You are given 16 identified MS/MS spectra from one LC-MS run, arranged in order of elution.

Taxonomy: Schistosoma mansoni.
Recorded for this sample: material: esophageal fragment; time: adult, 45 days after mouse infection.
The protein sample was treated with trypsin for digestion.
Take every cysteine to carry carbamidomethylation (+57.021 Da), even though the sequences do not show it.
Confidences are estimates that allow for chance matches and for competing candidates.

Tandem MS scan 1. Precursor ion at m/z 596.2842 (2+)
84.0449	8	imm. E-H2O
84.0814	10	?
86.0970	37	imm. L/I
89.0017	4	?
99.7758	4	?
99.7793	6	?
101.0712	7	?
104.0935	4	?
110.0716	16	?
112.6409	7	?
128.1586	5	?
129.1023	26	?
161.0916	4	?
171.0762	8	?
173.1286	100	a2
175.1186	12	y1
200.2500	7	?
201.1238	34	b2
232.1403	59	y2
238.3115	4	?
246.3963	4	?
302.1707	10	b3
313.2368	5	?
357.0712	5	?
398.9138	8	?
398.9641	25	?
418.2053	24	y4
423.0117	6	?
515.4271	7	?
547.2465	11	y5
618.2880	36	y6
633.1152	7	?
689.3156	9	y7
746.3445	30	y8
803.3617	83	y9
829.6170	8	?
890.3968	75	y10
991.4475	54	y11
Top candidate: SLTSGGAAEADGR
Estimated confidence: 99%
Mods: none | Explained intensity: 75% | Residues the ladder does not order: S1-L2, A10-D11

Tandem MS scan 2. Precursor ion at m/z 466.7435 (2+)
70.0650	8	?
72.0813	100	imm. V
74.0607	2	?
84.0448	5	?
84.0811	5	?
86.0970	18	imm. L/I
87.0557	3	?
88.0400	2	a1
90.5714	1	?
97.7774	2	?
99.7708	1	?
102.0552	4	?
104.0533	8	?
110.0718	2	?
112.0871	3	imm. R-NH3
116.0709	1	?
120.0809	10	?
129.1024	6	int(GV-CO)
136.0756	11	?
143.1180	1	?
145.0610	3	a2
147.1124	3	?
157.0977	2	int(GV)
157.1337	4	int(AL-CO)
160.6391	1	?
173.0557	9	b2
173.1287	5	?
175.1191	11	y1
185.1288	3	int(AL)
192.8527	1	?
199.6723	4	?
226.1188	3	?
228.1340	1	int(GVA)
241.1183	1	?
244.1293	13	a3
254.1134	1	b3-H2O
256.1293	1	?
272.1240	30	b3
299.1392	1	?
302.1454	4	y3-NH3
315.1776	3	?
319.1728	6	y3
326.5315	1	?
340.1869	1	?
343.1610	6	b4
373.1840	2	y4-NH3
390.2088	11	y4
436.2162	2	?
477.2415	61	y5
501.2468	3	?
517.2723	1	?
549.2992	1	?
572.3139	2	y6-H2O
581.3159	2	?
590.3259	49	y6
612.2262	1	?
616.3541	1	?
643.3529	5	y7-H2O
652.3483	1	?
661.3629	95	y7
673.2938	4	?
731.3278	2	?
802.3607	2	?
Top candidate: DGVALSAGSR
Estimated confidence: 99%
Mods: none | Explained intensity: 80% | Residues the ladder does not order: D1-G2, G8-S9

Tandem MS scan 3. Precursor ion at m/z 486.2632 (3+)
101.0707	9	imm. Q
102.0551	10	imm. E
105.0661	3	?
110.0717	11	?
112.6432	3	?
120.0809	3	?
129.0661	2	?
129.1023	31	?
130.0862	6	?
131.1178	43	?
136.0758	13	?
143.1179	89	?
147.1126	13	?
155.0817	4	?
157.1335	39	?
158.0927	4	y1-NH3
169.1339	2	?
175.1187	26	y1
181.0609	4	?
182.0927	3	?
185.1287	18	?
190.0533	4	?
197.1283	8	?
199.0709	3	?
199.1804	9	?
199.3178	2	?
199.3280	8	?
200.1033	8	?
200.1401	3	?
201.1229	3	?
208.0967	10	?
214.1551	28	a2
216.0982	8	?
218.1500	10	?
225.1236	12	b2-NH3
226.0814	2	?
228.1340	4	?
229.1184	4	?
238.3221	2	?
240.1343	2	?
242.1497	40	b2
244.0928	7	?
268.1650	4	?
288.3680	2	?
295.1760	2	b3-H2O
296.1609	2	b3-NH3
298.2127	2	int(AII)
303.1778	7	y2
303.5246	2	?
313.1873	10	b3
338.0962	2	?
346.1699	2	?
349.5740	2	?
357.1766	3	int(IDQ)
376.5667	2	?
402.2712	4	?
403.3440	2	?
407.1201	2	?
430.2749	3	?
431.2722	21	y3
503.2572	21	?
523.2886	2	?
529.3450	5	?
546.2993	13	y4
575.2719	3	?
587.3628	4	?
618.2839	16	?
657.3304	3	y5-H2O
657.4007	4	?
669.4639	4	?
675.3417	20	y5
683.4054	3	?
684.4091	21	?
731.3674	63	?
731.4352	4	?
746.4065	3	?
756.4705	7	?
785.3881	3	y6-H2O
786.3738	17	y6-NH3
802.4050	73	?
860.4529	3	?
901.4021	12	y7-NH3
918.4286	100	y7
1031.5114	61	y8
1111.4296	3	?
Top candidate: LQAIIDQEDKQR
Estimated confidence: 99%
Mods: none | Explained intensity: 38% | Residues the ladder does not order: L1-Q2, D6-Q7
Apparently also in the isolation window: SQVQVVVGR, 2+, precursor 486.28. Ions: 216.10 b2 | 430.27 y4 | 529.35 y5 | 657.40 y6 | 756.47 y7

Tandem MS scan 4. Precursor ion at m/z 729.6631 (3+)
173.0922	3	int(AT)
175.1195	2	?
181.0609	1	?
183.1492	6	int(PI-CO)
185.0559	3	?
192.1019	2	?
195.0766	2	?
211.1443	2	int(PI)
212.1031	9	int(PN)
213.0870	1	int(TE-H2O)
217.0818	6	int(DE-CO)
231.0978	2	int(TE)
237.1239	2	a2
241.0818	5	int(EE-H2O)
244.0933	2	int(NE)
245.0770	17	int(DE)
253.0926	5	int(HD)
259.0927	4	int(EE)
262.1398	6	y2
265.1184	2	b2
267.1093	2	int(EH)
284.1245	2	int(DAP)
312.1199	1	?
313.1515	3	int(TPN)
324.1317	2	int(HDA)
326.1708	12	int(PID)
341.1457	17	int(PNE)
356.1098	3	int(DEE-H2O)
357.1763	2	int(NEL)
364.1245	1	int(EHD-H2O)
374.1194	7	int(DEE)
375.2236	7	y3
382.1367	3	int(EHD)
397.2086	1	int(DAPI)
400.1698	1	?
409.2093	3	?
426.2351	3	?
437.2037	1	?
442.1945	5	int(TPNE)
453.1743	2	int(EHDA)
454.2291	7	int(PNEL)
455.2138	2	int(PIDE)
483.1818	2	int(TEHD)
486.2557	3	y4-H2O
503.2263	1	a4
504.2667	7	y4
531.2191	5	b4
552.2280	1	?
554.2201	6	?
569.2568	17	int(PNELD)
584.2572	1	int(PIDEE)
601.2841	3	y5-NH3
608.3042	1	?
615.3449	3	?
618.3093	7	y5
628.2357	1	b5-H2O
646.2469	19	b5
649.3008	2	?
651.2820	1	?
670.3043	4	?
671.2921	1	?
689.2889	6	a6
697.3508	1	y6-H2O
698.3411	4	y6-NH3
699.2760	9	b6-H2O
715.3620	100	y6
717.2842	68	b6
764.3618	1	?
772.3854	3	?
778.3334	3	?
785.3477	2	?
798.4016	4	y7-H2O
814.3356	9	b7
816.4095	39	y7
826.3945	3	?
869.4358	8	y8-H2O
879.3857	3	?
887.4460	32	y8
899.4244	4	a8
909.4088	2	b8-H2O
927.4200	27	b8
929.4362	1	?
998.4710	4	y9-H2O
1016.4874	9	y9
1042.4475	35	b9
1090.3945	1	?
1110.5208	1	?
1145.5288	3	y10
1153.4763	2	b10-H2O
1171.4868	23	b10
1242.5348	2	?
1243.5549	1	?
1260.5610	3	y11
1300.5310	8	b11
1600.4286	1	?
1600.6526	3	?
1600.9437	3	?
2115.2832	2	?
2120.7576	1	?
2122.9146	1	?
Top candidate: YTEHDAPIDEEATPNELDK
Estimated confidence: 99%
Mods: none | Explained intensity: 89% | Residues the ladder does not order: Y1-T2, E3-H4, D18-K19

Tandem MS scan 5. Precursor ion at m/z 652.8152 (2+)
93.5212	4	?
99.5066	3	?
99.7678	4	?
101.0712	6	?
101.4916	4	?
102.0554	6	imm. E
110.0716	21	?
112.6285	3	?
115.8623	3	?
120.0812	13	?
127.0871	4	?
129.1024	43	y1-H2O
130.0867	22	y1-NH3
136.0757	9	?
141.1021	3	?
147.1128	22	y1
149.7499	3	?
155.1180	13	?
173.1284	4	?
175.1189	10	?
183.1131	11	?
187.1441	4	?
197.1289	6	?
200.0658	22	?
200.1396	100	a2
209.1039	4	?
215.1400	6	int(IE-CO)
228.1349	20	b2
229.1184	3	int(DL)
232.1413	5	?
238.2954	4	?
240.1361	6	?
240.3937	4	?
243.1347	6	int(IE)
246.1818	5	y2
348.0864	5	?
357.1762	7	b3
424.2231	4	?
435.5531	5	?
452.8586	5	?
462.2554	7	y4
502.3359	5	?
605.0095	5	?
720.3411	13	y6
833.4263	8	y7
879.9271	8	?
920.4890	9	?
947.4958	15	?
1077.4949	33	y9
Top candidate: NIEDLEESEVK
Estimated confidence: 99%
Mods: none | Explained intensity: 56% | Residues the ladder does not order: N1-I2, S8-E9

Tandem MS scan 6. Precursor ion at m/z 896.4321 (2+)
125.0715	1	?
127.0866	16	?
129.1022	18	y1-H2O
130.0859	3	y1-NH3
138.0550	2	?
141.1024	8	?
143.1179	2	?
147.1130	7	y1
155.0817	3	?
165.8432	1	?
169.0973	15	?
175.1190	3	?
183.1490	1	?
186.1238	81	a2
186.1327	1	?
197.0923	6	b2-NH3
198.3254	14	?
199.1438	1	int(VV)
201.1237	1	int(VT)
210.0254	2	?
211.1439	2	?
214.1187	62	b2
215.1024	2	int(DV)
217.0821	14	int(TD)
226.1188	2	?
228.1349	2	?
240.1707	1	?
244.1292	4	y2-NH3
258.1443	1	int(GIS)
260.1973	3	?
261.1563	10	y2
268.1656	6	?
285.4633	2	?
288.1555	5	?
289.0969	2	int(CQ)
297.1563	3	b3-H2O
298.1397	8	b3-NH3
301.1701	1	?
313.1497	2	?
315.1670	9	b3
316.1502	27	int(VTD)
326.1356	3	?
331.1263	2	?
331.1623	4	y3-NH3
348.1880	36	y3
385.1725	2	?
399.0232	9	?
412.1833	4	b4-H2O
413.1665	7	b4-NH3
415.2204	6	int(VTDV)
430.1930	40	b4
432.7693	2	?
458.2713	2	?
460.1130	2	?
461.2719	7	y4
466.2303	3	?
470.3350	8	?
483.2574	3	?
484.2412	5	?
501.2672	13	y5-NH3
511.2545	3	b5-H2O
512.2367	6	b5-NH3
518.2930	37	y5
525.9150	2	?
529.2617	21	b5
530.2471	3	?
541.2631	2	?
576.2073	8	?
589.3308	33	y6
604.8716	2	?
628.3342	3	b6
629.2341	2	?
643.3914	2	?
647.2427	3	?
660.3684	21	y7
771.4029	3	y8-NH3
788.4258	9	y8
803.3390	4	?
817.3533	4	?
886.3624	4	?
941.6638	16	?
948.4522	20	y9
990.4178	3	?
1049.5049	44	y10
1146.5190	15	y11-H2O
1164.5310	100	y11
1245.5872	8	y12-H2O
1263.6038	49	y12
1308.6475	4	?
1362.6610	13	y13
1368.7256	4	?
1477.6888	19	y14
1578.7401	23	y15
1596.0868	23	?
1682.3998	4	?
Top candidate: NVTDVVDTCQAAGISNK
Estimated confidence: 99%
Mods: only the fixed ones | Explained intensity: 78% | Residues the ladder does not order: N1-V2

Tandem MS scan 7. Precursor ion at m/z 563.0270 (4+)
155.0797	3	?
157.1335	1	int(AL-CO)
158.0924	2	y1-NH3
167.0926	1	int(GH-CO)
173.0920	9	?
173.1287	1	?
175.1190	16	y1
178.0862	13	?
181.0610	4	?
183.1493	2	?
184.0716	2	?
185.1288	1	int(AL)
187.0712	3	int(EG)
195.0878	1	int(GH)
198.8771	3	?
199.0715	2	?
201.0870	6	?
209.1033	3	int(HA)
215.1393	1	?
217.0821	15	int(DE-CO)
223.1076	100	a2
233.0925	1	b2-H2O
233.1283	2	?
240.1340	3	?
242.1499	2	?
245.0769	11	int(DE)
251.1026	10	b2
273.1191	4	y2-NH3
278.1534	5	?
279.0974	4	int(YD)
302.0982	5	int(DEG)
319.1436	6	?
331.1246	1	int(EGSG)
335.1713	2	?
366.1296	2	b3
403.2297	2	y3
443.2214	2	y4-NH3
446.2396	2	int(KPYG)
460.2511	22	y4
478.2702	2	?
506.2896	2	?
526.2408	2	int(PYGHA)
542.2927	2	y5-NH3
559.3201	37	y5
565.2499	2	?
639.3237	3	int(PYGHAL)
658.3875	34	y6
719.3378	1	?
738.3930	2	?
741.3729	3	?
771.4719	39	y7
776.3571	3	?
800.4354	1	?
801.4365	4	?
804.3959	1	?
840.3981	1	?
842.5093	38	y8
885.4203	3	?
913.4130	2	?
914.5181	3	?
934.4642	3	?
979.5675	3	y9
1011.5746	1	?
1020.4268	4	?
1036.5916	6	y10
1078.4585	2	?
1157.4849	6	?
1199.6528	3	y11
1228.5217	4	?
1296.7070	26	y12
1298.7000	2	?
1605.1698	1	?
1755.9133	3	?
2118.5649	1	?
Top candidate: SYDEGSGEKPYGHALVVGIDR
Estimated confidence: 99%
Mods: none | Explained intensity: 76% | Residues the ladder does not order: S1-Y2, E4-K9, I19-D20

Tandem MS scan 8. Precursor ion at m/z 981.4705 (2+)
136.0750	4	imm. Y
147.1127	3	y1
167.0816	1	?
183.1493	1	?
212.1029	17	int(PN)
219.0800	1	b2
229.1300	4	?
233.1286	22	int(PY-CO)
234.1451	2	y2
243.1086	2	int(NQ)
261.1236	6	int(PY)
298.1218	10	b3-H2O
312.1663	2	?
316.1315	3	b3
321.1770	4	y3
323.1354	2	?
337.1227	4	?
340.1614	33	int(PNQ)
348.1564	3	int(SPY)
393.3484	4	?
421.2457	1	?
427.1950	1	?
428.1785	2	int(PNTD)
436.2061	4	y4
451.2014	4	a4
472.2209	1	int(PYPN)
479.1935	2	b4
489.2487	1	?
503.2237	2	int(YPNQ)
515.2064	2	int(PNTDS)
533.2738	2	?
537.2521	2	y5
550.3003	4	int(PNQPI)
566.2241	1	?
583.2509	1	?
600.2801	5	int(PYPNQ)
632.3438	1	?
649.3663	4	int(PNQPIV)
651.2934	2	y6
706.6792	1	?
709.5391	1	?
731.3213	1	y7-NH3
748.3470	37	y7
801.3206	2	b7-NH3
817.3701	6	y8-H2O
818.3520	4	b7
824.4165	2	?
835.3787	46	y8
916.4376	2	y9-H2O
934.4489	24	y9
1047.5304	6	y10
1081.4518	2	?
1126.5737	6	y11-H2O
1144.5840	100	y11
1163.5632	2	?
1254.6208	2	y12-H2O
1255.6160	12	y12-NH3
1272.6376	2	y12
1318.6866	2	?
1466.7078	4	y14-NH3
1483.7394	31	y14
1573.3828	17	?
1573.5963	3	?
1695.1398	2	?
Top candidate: MSPYPNQPIVSPNTDSSK
Estimated confidence: 99%
Mods: none | Explained intensity: 88% | Residues the ladder does not order: M1-S2, P5-N6

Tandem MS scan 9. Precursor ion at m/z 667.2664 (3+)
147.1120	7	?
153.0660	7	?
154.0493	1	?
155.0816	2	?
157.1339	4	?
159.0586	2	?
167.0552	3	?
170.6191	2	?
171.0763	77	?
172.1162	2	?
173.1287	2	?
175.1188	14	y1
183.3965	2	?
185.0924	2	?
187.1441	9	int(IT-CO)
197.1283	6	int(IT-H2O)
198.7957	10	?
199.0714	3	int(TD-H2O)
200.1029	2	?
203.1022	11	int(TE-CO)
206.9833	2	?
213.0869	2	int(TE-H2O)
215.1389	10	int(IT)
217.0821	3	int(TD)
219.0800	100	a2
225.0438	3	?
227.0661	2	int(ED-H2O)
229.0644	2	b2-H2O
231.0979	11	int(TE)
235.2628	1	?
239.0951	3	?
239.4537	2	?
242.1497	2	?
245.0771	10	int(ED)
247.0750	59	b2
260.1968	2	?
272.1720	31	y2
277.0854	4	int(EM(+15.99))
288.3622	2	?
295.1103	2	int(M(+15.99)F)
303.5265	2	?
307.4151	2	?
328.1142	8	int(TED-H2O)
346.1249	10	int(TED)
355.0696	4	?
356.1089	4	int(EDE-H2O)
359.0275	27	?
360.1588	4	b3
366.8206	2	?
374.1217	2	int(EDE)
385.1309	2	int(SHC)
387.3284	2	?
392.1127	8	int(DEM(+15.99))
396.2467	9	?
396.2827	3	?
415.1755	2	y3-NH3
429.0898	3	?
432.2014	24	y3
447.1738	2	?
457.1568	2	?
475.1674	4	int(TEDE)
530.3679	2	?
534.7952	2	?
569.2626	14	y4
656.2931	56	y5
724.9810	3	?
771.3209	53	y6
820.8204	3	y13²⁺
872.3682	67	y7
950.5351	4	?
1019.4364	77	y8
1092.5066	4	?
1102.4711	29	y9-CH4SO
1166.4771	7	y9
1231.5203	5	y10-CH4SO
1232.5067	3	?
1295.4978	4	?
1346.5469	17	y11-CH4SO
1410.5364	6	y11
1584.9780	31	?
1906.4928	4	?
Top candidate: DMITEDEM(+15.99)FTDSHCPR
Estimated confidence: 99%
Mods: oxidation on M8 | Explained intensity: 73% | Residues the ladder does not order: D1-M2, T4-E5, D6-E7

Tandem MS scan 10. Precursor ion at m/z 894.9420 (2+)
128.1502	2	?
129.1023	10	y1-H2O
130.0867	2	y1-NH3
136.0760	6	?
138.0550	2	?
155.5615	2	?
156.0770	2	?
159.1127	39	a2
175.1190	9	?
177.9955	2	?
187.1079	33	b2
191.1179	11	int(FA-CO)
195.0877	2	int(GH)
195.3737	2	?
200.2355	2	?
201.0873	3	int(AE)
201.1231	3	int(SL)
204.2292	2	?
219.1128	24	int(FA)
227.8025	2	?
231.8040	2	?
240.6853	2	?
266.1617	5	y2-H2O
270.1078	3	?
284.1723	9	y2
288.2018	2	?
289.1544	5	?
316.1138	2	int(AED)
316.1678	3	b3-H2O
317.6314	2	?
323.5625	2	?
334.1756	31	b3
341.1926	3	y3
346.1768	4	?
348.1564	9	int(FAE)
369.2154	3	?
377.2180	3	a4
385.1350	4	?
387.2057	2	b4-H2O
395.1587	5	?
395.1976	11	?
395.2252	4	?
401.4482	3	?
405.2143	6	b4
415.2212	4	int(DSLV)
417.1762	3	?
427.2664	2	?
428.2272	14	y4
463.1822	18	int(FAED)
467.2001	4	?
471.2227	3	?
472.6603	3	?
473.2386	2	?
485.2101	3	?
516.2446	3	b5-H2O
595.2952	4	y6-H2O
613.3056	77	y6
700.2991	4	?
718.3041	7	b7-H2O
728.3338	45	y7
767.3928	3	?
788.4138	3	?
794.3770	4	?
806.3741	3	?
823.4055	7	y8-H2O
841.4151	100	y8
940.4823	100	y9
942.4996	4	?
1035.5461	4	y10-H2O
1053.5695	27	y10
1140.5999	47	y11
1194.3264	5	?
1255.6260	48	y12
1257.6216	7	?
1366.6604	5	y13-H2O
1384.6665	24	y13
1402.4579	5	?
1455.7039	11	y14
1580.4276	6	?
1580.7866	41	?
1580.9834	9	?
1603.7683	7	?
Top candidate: SVFAEDSLVLDGQSGHK
Estimated confidence: 99%
Mods: none | Explained intensity: 78% | Residues the ladder does not order: S1-V2, G12-Q13, H16-K17

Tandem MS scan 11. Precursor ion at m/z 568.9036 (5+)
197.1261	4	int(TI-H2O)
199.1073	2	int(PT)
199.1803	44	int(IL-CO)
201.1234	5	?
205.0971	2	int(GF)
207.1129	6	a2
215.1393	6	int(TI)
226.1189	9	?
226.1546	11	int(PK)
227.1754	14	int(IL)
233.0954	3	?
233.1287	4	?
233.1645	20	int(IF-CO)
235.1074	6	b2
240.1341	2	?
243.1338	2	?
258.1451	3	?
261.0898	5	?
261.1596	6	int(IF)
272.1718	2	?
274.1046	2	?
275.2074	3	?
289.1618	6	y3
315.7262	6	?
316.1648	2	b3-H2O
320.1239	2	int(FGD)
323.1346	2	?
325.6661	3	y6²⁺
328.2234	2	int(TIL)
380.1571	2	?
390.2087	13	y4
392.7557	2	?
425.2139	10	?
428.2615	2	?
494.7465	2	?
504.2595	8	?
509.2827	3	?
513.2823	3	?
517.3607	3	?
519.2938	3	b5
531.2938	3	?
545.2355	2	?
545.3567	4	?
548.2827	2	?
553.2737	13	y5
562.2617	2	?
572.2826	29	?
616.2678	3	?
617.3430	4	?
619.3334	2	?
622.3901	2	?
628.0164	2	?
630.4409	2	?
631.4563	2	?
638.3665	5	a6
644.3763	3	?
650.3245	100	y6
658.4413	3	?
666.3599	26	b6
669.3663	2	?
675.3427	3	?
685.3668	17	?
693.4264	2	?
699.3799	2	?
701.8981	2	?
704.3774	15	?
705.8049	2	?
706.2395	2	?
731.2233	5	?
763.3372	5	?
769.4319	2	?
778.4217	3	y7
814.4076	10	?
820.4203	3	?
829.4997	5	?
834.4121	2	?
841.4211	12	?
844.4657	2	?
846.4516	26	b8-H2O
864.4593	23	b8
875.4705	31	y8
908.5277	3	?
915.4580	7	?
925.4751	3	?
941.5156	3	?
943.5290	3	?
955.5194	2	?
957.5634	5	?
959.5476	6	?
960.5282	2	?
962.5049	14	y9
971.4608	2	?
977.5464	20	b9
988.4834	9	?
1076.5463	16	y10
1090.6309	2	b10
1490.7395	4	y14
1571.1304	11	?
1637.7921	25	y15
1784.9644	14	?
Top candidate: FSVKGFPTILIFGDNKNSPKPYTGGR
Estimated confidence: 90%
Mods: none | Explained intensity: 60% | Residues the ladder does not order: F1-S2, V3-G5, P7-T8, G13-K16, G24-R26
Apparently also in the isolation window: MELSETTTEIFSYR, 3+, precursor 569.60. Ions: 261.09 b2 | 425.21 y3 | 572.28 y4 | 685.37 y5 | 814.41 y6 | 915.46 y7

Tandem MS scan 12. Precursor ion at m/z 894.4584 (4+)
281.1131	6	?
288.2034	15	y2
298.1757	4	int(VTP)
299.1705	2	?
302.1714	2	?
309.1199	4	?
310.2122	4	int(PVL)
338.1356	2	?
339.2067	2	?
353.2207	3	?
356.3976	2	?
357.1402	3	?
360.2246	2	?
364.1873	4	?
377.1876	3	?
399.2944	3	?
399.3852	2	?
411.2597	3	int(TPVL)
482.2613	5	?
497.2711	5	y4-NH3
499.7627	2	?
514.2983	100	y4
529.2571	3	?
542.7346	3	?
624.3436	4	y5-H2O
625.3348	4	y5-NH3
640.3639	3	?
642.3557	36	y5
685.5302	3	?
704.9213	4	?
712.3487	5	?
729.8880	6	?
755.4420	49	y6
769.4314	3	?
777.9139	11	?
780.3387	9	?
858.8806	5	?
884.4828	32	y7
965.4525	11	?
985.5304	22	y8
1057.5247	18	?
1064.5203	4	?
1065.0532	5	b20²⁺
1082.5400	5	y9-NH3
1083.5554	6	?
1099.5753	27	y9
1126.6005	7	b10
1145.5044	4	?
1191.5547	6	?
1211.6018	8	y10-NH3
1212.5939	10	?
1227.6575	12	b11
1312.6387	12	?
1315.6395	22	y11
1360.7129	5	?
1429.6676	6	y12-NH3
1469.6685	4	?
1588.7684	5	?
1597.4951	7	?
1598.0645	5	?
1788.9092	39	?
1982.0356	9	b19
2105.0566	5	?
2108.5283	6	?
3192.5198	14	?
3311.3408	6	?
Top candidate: GLKNEELDKVTPVLTDSAAFMSENTEIQPEIR
Estimated confidence: 90%
Mods: none | Explained intensity: 58% | Residues the ladder does not order: G1-V10, P12-A19, S22-E23, P29-E30, I31-R32

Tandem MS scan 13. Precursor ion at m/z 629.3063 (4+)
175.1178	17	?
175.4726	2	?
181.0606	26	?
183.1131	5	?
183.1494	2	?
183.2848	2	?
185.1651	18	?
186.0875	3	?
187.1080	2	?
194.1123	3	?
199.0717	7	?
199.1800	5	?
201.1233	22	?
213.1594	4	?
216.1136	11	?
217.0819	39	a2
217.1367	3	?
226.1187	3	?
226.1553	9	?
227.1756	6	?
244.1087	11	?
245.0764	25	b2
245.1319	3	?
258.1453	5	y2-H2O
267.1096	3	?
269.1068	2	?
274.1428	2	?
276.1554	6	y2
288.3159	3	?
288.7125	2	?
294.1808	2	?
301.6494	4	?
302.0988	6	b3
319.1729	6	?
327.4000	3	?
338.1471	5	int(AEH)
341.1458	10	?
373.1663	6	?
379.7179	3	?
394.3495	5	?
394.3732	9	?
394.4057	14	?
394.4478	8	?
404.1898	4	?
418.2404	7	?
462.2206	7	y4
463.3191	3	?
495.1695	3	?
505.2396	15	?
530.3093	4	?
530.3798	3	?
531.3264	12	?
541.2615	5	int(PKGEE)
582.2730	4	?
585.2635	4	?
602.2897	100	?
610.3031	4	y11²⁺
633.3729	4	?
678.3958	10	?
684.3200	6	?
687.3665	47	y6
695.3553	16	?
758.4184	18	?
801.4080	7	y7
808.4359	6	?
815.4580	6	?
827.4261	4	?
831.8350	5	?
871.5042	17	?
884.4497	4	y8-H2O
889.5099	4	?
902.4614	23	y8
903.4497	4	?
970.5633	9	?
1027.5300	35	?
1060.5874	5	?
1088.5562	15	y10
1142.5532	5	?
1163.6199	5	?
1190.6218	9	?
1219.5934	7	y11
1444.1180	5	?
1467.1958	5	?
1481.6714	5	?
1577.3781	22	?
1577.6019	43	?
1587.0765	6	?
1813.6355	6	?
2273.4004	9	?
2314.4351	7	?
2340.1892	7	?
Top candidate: DEGWLAEHMLIMSVTNPKGEEK
Estimated confidence: 90%
Mods: none | Explained intensity: 23% | Residues the ladder does not order: D1-E2, W4-I11, S13-V14, P17-K18, G19-E20, E21-K22

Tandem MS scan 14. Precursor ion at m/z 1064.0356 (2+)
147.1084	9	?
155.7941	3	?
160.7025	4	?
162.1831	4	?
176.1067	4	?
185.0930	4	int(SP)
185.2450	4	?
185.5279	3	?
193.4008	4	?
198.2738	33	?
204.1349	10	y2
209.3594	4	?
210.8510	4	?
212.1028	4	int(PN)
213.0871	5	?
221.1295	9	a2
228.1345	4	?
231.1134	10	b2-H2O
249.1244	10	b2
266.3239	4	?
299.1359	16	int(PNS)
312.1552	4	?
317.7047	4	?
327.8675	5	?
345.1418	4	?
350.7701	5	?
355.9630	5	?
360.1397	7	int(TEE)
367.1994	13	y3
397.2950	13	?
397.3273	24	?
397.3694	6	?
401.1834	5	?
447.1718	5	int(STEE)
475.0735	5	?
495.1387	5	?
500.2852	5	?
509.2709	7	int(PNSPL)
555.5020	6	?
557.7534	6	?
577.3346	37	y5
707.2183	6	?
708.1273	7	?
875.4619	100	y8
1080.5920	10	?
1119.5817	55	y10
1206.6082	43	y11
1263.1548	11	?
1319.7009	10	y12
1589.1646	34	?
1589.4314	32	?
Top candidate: FTISTEELSPFPNSPLYGK
Estimated confidence: 90%
Mods: none | Explained intensity: 54% | Residues the ladder does not order: F1-T2, I3-E7, P10-F11, P12-S14, P15-L16, G18-K19

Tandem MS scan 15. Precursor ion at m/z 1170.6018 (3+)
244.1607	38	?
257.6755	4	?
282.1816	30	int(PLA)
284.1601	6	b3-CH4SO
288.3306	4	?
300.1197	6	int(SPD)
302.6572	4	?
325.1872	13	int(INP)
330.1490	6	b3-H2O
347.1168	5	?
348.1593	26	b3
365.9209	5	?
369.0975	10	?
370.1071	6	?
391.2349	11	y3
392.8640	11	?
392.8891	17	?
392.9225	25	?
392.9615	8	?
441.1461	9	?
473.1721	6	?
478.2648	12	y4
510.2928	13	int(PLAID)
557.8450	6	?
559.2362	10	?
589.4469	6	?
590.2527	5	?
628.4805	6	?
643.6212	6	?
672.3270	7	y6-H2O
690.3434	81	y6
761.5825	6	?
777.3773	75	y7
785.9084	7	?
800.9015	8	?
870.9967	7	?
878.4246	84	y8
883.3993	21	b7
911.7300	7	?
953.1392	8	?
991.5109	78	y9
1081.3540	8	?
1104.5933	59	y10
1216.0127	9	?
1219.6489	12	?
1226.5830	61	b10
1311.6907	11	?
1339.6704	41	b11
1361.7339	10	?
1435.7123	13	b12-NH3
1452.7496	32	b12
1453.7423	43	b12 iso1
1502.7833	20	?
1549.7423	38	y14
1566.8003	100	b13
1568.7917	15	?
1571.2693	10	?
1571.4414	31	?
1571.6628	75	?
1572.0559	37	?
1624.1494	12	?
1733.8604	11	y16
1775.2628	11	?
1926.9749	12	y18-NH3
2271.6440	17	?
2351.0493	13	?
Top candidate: M(+15.99)SIYESRPFVIINPLAIDSNELLTSPDSFPK
Estimated confidence: 99%
Mods: oxidation on M1 | Explained intensity: 63% | Residues the ladder does not order: M1-I3, Y4-R7, P8-V10, P14-L15, A16-I17, D18-E21, P26-D27, F29-K31

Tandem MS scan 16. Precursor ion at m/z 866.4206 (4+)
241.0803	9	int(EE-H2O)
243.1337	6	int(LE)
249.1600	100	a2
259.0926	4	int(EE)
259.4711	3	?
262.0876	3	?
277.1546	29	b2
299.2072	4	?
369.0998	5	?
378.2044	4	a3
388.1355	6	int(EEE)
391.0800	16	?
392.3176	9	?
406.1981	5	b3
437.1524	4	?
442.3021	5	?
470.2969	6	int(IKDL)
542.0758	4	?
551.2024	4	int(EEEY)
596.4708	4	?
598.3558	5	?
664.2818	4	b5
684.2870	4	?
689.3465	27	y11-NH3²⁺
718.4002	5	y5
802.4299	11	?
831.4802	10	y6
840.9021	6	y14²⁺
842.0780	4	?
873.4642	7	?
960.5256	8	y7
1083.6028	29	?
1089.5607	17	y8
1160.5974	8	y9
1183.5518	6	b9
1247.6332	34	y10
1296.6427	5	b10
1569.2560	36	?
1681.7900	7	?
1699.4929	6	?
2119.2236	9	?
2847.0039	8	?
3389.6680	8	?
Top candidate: YLEEEYIKDLLQNMGDNFSAEEIRQTWK
Estimated confidence: 90%
Mods: none | Explained intensity: 61% | Residues the ladder does not order: Y1-L2, Y6-D9, L11-M14, G15-F18, R24-K28